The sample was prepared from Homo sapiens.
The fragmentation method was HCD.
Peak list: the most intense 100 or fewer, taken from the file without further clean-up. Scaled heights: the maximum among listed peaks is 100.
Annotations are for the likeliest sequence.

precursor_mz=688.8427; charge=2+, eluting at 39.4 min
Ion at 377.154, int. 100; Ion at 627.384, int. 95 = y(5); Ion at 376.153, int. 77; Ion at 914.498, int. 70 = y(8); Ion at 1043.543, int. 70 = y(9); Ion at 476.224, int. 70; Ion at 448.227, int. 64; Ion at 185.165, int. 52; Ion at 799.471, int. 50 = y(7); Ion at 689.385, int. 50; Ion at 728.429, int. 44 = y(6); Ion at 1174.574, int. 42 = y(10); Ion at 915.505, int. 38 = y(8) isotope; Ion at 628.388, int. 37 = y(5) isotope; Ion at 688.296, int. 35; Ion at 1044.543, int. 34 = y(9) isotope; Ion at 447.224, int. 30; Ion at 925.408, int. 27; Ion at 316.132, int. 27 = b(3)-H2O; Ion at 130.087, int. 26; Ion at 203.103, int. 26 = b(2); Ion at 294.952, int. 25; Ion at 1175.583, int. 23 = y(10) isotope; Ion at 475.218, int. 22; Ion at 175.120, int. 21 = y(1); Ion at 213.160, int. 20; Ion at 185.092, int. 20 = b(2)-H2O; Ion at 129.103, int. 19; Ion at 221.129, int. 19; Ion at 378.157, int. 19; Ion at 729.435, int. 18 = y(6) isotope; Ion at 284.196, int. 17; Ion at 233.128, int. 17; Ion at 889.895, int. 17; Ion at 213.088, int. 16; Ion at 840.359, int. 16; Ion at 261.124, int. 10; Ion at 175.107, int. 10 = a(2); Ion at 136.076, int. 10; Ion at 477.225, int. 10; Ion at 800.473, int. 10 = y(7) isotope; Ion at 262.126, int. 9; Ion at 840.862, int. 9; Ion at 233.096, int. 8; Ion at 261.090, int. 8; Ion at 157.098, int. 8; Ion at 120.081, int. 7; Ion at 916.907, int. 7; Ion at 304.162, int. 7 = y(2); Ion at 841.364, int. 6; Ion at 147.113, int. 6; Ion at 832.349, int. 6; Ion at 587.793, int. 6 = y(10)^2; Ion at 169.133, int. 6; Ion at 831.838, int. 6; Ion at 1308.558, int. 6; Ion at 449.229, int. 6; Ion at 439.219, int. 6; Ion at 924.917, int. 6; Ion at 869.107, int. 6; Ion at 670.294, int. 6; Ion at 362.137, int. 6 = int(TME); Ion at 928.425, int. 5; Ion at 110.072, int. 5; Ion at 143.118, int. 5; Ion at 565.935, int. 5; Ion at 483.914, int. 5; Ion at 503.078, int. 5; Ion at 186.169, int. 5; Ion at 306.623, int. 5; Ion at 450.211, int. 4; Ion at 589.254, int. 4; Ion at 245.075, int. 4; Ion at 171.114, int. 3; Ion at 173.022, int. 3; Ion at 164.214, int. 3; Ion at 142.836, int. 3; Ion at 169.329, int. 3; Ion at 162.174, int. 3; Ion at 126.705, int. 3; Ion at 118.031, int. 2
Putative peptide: TTMEDATPILER
Confidence: 99%
Elemental formula: C57H97N15O22S; Calculated monoisotopic mass: 1375.6653 Da; Error: +4.0 ppm; Protein match: Dickkopf-related protein 4 (DKK4, Q9UBT3); Species: Homo sapiens; Precursor neutral mass: 1375.671 Da; Residues the ladder does not order: P8-L10